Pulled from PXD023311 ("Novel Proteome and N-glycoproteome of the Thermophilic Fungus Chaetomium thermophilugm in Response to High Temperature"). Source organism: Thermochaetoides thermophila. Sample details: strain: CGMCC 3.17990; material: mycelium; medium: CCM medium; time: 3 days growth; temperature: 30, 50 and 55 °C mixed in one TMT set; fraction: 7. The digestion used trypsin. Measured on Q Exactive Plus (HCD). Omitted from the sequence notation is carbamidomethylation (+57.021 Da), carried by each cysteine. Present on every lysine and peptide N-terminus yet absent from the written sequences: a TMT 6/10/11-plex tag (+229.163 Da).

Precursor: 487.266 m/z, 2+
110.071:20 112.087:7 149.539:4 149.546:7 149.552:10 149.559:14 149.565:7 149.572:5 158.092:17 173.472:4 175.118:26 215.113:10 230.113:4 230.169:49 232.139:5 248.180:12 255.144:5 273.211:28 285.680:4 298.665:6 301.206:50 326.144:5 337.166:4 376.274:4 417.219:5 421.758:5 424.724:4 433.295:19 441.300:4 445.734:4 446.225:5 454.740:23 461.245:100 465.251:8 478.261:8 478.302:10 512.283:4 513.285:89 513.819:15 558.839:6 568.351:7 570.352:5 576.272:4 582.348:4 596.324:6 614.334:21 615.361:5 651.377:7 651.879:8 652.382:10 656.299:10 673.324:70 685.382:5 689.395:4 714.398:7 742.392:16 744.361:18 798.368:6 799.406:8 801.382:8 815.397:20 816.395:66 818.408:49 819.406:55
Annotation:
y(1) +R: 175.118
y(2) +G: 232.139
y(4) +TQ: 461.245
y(5) +D: 576.272
y(6) +P: 673.324
y(6)(2+): 337.166
b(1) +A: 301.206
b(3) +PD: 513.285
b(4) +T: 614.334
b(5) +Q: 742.392
b(6) +G: 799.406
y(1)-NH3: 158.092
y(2)-NH3: 215.113
y(6)-NH3: 656.299
b(4)-H2O: 596.324
a(1): 273.211
a(5): 714.398
prec-H2O(2+): 478.261
TQ internal: 230.113
imm. R-NH3: 112.087
whole tag: 230.169
Match: APDTQGR
Conf.: very strong
PTMs: only the fixed ones
Elemental formula: C37[13C]4H69N12[15N]O14
Calculated monoisotopic mass: 972.5191 Da
Bonds covered: 6 of 6
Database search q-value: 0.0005
Protein: V-SNARE coiled-coil homology domain-containing protein (CTHT_0014800, G0S1U0)
Neutral mass: 972.517 Da
Residues whose order the peaks leave open: none